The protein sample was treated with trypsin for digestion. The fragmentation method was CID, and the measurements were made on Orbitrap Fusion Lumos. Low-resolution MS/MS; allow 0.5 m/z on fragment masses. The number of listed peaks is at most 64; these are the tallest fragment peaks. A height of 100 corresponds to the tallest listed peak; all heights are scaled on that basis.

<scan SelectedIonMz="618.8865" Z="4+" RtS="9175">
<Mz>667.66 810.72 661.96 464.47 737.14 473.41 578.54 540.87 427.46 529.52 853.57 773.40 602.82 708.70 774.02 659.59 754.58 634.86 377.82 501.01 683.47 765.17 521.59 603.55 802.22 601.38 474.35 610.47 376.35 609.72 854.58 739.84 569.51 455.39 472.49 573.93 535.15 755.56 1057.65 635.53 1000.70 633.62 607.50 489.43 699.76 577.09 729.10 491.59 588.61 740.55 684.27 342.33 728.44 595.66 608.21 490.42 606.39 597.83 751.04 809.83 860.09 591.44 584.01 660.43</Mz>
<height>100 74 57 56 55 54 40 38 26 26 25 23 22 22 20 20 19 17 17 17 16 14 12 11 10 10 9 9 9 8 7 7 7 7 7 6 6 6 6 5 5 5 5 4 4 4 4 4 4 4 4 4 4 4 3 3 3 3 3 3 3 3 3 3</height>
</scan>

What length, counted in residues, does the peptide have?
Its length is 16 residues.

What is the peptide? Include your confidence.
(tmt)-IILNAVFGFINNPK(tmt)PK(tmt) (confidence 0.99)

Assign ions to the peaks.
376.35 [y1+], 377.82 [b5++], 427.46 [b6++], 464.47 [y4++], 473.41 [y2+], 474.35 [y2+ 13C], 501.01 [b7++], 521.59 [y5++], 529.52 [b8++], 540.87 [y10+++], 569.51 [b3+], 578.54 [y6++], 602.82 [b9++], 634.86 [y7++], 659.59 [b10++], 683.47 [b4+], 684.27 [b4+ 13C], 708.70 [y8++], 737.14 [y9++], 754.58 [b5+], 755.56 [b5+ 13C], 773.40 [b12++], 810.72 [y10++], 853.57 [b6+], 854.58 [b6+ 13C], 860.09 [y11++], 1057.65 [b8+]

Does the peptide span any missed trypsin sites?
Zero.